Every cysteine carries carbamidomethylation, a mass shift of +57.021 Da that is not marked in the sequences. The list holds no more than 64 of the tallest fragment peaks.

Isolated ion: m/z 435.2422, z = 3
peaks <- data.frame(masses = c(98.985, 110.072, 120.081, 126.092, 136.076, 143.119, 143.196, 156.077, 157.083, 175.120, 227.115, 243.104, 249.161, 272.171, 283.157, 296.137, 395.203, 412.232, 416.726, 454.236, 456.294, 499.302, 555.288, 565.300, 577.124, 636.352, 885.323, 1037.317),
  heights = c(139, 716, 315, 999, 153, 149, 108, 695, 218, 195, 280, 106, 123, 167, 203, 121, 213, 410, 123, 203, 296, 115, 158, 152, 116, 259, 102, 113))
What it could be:
1) HSAVK(+42.01)ALTGGIAH | confident
Molecular formula: C57H94N18O17
Calculated mass: 1302.7044 Da
Mass error: +0.3 ppm
Explained intensity: 60%
Bonds covered: 8 of 12
From protein: Dihydrolipoyl dehydrogenase, mitochondrial (Dld, O08749)
Protein positions: 128-140
Taxon: Mus musculus
Termini: one end was not made by the enzyme
Annotation:
126.092	immonium K(ac)-NH3
110.072	immonium H
156.077	y1
227.115	y2
636.352	b6
395.203	b4
454.236	y5
283.157	b5++
555.288	y6
565.300	b5
143.119	immonium K(ac)
296.137	b3

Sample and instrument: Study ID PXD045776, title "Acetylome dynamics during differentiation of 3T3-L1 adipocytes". Species of origin: Mus musculus. The sample: strain: 3T3-L1; material: differentiating adipocyte cells; extract: acetyl-lysine peptide immunoaffinity enrichment. Proteolysis was carried out with trypsin. Acquired on Q Exactive HF.